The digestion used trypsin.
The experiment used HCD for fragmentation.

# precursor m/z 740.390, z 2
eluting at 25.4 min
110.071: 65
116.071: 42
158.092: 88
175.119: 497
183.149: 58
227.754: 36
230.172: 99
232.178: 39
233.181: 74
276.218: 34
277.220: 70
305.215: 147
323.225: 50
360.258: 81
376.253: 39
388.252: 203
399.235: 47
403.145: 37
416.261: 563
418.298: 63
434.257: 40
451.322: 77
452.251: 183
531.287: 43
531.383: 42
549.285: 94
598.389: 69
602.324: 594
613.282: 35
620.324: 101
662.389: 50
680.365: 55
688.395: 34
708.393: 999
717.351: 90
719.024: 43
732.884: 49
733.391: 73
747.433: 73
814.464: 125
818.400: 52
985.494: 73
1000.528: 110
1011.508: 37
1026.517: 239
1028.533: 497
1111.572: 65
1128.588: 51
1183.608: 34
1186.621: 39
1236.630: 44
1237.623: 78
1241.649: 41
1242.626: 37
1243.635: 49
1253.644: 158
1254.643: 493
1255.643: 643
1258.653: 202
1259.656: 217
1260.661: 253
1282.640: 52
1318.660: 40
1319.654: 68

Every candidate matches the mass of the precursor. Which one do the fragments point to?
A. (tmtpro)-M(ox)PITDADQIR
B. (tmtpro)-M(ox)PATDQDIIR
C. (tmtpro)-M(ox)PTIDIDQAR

A, that is, (tmtpro)-M(ox)PITDADQIR. A count of matched b and y ions gives 9 for A, 3 for B and 5 for C.

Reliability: 90%
What each peak is: y1 +R 175.119, y3 +QI 416.261, y4 +D 531.287, y5 +A 602.324, y6 +D 717.351, y7 +T 818.400, y9 +PI 1028.533, b1 +(tmtpro)-M(ox) 452.251, b3 +PI 662.389, y1-NH3 158.092, y3-NH3 399.235, y9-NH3 1011.508, b3-CH4SO 598.389, b5-CH4SO 814.464, b7-CH4SO 1000.528, b8-CH4SO 1128.588, precursor-CH4SO^2 708.393, int(TDAD) 403.145, int(PITDAD) 613.282, cleaved tag 305.215